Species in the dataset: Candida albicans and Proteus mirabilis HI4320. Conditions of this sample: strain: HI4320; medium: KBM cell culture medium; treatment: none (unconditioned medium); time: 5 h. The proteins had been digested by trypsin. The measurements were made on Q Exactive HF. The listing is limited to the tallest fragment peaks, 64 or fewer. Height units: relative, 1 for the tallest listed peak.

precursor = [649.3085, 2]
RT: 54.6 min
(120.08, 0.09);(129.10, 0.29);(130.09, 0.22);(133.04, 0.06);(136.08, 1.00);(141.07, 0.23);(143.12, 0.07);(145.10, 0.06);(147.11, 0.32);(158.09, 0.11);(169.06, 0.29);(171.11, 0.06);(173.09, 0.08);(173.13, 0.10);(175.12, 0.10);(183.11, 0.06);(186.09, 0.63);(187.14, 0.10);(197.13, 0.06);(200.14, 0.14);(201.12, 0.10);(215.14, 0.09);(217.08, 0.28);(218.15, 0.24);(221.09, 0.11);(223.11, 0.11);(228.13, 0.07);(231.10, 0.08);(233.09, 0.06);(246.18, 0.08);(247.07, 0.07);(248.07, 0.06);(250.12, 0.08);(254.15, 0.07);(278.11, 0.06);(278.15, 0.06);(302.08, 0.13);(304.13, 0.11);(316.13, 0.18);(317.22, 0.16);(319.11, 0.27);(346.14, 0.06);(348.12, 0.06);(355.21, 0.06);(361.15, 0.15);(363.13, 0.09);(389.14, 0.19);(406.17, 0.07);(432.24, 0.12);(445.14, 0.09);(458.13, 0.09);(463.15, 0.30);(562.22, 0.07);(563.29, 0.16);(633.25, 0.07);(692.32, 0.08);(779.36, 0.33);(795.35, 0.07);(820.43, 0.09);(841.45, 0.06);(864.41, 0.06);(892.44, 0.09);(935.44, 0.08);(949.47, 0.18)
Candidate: ANYGISEMDVAK 99%
PTMs: none
Elemental formula: C55H88N14O20S
Calculated monoisotopic mass: 1296.6020 Da
Precursor mass error: +0.3 ppm
Matched intensity: 63%
Residues whose order the peaks leave open: A1-N2, E7-M8
Fragment ions:
(120.08, 0.09) [none];(129.10, 0.29) [y1-H2O];(130.09, 0.22) [y1-NH3];(133.04, 0.06) [none];(136.08, 1.00) [imm. Y];(141.07, 0.23) [none];(143.12, 0.07) [internal-GI-CO];(145.10, 0.06) [none];(147.11, 0.32) [y1];(158.09, 0.11) [a2];(169.06, 0.29) [b2-NH3];(171.11, 0.06) [internal-GI];(173.09, 0.08) [none];(173.13, 0.10) [none];(175.12, 0.10) [none];(183.11, 0.06) [none];(186.09, 0.63) [b2];(187.14, 0.10) [none];(197.13, 0.06) [none];(200.14, 0.14) [y2-H2O];(201.12, 0.10) [y2-NH3];(215.14, 0.09) [none];(217.08, 0.28) [internal-SE];(218.15, 0.24) [y2];(221.09, 0.11) [internal-YG];(223.11, 0.11) [none];(228.13, 0.07) [none];(231.10, 0.08) [none];(233.09, 0.06) [none];(246.18, 0.08) [none];(247.07, 0.07) [internal-MD];(248.07, 0.06) [none];(250.12, 0.08) [internal-NY-CO];(254.15, 0.07) [none];(278.11, 0.06) [internal-NY];(278.15, 0.06) [none];(302.08, 0.13) [none];(304.13, 0.11) [none];(316.13, 0.18) [none];(317.22, 0.16) [y3];(319.11, 0.27) [none];(346.14, 0.06) [internal-MDV];(348.12, 0.06) [internal-SEM];(355.21, 0.06) [none];(361.15, 0.15) [none];(363.13, 0.09) [none];(389.14, 0.19) [b4-NH3];(406.17, 0.07) [b4];(432.24, 0.12) [y4];(445.14, 0.09) [none];(458.13, 0.09) [none];(463.15, 0.30) [internal-SEMD];(562.22, 0.07) [none];(563.29, 0.16) [none];(633.25, 0.07) [none];(692.32, 0.08) [y6];(779.36, 0.33) [y7];(795.35, 0.07) [none];(820.43, 0.09) [none];(841.45, 0.06) [none];(864.41, 0.06) [none];(892.44, 0.09) [y8];(935.44, 0.08) [none];(949.47, 0.18) [y9]